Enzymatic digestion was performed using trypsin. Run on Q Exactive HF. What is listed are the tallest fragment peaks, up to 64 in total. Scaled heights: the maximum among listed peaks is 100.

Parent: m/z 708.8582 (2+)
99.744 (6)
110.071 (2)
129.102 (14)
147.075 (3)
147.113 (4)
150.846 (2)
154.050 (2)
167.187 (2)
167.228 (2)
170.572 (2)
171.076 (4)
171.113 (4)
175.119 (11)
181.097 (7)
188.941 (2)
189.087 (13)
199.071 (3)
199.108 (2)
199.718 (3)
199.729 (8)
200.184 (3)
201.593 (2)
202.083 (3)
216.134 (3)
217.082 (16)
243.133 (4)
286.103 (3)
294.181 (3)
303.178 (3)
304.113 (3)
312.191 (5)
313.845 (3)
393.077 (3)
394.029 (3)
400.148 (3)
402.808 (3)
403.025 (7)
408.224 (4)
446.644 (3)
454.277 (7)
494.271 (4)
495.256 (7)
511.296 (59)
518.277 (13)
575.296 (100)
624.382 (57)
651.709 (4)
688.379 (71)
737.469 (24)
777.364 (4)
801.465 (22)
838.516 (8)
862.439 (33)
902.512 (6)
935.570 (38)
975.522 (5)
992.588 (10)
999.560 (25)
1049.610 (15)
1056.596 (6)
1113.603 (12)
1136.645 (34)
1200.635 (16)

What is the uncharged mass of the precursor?
Applying (m/z − 1.00728) × 2 yields 1415.702 Da.

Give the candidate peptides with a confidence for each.
SESGGPTLLGPM(ox)VR (99%)

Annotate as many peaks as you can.
int LG: 171.11
y1: 175.12
int PT-H2O: 181.10
a2: 189.09
b2-H2O: 199.07
int PT: 199.11
int SGG: 202.08
b2: 217.08
b3-H2O: 286.10
int PTL-H2O: 294.18
b3: 304.11
int PTL: 312.19
b5-H2O: 400.15
y4-CH4SO: 454.28
y5-CH4SO: 511.30
y4: 518.28
y5: 575.30
y6-CH4SO: 624.38
y6: 688.38
y7-CH4SO: 737.47
y7: 801.47
y8-CH4SO: 838.52
y8: 902.51
y9-CH4SO: 935.57
y10-CH4SO: 992.59
y9: 999.56
y11-CH4SO: 1049.61
y10: 1056.60
y11: 1113.60
y12-CH4SO: 1136.65
y12: 1200.64

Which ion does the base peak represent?
That's y5 at m/z 575.296, in other words the last 5 residues (GPMVR), charge 1+.

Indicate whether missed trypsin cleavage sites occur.
No missed sites.